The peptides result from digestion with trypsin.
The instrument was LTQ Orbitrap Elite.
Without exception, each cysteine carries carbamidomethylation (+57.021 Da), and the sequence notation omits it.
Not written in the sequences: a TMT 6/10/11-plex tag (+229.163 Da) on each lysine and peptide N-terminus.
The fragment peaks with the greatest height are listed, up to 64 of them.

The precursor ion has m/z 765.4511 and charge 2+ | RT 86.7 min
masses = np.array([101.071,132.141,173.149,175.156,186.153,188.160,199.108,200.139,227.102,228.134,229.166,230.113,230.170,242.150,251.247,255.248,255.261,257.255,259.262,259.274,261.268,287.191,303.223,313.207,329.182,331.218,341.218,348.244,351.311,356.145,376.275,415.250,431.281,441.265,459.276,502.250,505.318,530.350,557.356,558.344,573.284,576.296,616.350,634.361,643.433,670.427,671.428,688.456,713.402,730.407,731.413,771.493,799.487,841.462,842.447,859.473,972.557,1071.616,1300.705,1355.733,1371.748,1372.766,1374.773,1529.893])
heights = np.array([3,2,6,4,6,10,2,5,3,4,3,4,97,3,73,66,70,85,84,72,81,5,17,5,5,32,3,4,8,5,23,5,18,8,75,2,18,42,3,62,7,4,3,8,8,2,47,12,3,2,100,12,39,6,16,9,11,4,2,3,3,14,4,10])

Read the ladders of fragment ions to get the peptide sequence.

The 2+ precursor at m/z 765.4511 corresponds to a neutral mass of 1528.888 Da.

Here is the y series, read from the C-terminus and starting from water plus a proton (19.018):
y1 376.275: +357.257 = K(+229.16)
y2 505.318: +129.043 = E
y3 634.361: +129.043 = E
y4 731.413: +97.052 = P
y5 859.473: +128.060 = Q
y6 972.557: +113.084 = L/I
y7 1071.616: +99.059 = V
From the final y ion to the whole peptide (MH+): 458.28 = a gap consistent with Q + T, after taking off the terminal +229.16

With a proton (1.007) as the starting point, the b ladder from the N-terminus reads:
b1 331.218: +330.211 = T with the terminal +229.16
b2 459.276: +128.058 = Q
b3 558.344: +99.068 = V
b4 671.428: +113.084 = L/I
b5 799.487: +128.059 = Q

The sequence assigned to this spectrum is TQVLQPEEK, and its computed mass is 1528.887 Da. The masses do not tell L from I, so that choice is not read from the ladders.

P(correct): 99%
Fragment ions:
376.275: y1
505.318: y2
634.361: y3
731.413: y4
859.473: y5
972.557: y6
1071.616: y7
331.218: b1
459.276: b2
558.344: b3
671.428: b4
799.487: b5
616.350: y3-18
713.402: y4-18
841.462: y5-18
842.447: y5-17
441.265: b2-18
303.223: a1
431.281: a2
530.350: a3
643.433: a4
771.493: a5
1529.893: precursor
199.108: internal-PE-28
200.139: internal-QV-28
227.102: internal-PE
228.134: internal-QV
242.150: internal-LQ
341.218: internal-QVL
356.145: internal-PEE
101.071: immonium Q
230.170: whole tag